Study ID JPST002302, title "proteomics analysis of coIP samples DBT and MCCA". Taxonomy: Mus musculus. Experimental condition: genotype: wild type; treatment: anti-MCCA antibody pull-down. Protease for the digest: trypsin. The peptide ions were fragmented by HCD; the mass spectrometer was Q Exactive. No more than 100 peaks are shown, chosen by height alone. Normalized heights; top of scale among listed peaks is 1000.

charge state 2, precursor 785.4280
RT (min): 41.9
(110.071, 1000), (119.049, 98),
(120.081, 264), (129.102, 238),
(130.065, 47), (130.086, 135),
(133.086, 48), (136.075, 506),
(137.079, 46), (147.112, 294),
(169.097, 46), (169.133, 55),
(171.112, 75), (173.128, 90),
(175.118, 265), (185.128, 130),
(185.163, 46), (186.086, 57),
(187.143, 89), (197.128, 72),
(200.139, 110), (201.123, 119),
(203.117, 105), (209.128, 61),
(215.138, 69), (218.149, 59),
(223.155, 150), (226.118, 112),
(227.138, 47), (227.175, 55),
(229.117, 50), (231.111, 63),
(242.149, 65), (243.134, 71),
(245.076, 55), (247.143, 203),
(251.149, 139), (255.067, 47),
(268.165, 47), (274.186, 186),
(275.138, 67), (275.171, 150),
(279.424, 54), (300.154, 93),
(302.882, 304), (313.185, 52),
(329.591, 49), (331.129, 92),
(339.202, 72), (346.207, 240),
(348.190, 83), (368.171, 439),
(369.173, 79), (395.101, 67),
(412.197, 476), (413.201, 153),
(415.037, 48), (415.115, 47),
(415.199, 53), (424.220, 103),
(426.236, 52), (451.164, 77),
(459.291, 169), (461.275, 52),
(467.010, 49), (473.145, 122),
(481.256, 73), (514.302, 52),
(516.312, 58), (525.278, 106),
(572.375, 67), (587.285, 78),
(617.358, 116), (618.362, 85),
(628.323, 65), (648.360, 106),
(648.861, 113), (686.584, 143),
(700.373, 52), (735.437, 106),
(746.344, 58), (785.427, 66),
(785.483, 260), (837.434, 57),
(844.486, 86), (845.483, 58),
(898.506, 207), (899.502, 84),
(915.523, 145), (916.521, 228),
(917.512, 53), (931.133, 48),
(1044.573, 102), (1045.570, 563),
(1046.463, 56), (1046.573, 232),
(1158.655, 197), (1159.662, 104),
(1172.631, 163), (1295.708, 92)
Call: [Delta:H(2)C(2)]-TFHIFYYLLAGAK
Certainty: high
Mods: an acetaldehyde adduct on the N-terminus
Theoretical neutral mass: 1568.8391 Da
Precursor mass error: +1.5 ppm
Intensity explained: 56%
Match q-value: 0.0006
Protein match: Myosin-11 (Myh11, O08638)
Residues: 280-292
What each peak is:
imm(H)	110.071
imm(F)	120.081
y1-H2O	129.102
y1-NH3	130.086
imm(Y)	136.075
imm(Y) M+1	137.079
y1	147.112
int(LA)	185.128
y2-H2O	200.139
y2-NH3	201.123
y2	218.149
int(HI-CO)	223.155
int(LL)	227.175
int(LAG)	242.149
a2	247.143
int(HI)	251.149
b2	275.138
y3	275.171
int(LAGA)	313.185
y4	346.207
b3	412.197
b3 M+1	413.201
int(IFY)	424.220
y5	459.291
int(YLLA)	461.275
b4	525.278
y6	572.375
int(IFYY)	587.285
y11^2+	648.360
y11^2+ M+1	648.861
y7	735.437
parent^2+	785.427
y8	898.506
y8 M+1	899.502
y9	1045.570
y9 M+1	1046.573
y10	1158.655
y10 M+1	1159.662
y11	1295.708